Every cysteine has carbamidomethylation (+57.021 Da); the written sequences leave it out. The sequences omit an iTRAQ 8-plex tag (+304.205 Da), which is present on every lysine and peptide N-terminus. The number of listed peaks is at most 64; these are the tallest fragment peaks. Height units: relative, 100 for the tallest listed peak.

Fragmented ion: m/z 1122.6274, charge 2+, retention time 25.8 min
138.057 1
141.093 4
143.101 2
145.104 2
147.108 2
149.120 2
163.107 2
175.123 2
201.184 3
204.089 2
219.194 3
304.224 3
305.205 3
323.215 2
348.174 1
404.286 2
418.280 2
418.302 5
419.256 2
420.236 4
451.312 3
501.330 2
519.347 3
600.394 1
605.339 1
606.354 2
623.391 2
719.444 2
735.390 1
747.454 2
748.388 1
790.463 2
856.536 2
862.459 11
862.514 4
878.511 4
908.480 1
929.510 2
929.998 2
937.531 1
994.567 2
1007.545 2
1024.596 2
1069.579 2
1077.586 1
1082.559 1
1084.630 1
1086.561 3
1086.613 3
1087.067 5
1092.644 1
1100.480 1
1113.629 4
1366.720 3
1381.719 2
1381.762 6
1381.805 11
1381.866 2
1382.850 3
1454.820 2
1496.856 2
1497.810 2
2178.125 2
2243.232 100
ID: DSVLAFSENVPGTTAK (90%)
PTMs: only the fixed ones
Elemental formula: C85[13C]14H162N24[15N]2O32
Monoisotopic mass: 2243.2259 Da
Mass error: +6.4 ppm
Matched intensity: 9%
Cleavages seen: 6 of 15
Neutral mass: 2243.240 Da
Order not shown by the fragments: S2-A5, S7-V10, P11-T13, T14-A15
Matched peaks: {"420.236": "b1", "451.312": "y1", "623.391": "y3", "790.463": "b5", "878.511": "y6", "937.531": "b6", "1113.629": "precursor-H2O^2+", "1366.720": "b10"}

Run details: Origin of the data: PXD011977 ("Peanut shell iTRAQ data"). Sample organism: Arachis hypogaea. Sample conditions: run type: fraction series; material: shell; extract: high-pH reversed-phase peptide fraction; itraq channels: mixed treatment conditions. Proteolysis was carried out with trypsin. MS used: TripleTOF 5600.